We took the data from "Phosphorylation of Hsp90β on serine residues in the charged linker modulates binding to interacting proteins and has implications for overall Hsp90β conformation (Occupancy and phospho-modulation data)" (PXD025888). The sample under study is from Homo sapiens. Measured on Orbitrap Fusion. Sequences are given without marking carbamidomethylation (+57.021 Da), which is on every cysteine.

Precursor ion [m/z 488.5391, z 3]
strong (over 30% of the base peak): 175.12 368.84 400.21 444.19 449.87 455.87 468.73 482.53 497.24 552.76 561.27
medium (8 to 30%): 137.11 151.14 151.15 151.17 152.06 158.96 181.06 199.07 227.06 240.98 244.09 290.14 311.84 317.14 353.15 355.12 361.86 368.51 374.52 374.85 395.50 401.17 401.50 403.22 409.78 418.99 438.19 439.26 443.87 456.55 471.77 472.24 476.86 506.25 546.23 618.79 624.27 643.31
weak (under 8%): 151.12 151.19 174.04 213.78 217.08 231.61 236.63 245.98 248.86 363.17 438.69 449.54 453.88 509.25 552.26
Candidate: EDQGHRGNS[Phospho]LDR
Match confidence: confident, 99%
Other candidates: -
Modifications: phosphorylation on S9 | Molecular formula: C53H87N22O25P | Monoisotopic mass: 1462.5950 Da | Matched intensity: 44% | Cleavages seen: 4 of 11 | Protein: GRB2-related adapter protein 2 (GRAP2, O75791) | Organism: Homo sapiens | Precursor neutral mass: 1462.595 Da | Order not shown by the fragments: E1-Q3, G4-S9
Ion assignments:
497.24: y9-H3PO4(2+)
175.12: y1
455.87: parent-H3PO4(3+)
561.27: y10-H3PO4(2+)
482.53: parent-H2O(3+)
400.21: y7-H3PO4(2+)
468.73: y8-H3PO4(2+)
618.79: y11-H3PO4(2+)
472.24: y4-H3PO4
227.06: b2-H2O
546.23: y9(2+)
403.22: y3
244.09: internal-DQ
643.31: y6-H3PO4
290.14: y2
355.12: b3-H2O
353.15: b6-H2O(2+)
236.63: y4-H3PO4(2+)
438.69: b8-H2O(2+)
217.08: a2